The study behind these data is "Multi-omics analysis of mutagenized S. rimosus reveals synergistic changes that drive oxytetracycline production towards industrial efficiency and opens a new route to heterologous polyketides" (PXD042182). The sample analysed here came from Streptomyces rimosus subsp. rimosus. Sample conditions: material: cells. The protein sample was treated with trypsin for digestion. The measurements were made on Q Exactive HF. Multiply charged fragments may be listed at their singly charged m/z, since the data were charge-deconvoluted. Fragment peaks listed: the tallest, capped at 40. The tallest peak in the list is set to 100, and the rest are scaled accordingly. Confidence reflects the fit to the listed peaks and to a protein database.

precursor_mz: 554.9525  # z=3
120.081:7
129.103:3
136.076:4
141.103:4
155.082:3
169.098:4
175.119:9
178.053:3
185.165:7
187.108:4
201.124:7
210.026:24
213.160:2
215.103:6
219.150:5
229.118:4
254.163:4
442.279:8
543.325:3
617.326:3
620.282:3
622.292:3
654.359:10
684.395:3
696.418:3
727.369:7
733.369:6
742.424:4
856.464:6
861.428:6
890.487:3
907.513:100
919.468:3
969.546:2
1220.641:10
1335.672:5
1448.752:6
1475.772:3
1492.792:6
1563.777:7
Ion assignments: 175.119 is y1, 654.359 is y6, 907.513 is y8, 1220.641 is y11, 1335.672 is y12, 1448.752 is y13, 1563.777 is y14, 215.103 is b2, 890.487 is y8-NH3, 187.108 is a2, 201.124 is DL-CO internal, 229.118 is DL internal, 254.163 is PR internal
Proposed peptide: VDLDTPDPRPPEGVR
Estimated probability: 99%
PTMs: none | Chemical formula: C71H115N21O25 | Precursor mass error: -1.0 ppm | Share of listed intensity explained: 57% | Backbone bonds with an ion: 7 of 14 | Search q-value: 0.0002 | Observed mass: 1661.836 Da | Residues whose order the peaks leave open: T5-D7, P8-R9, P10-V14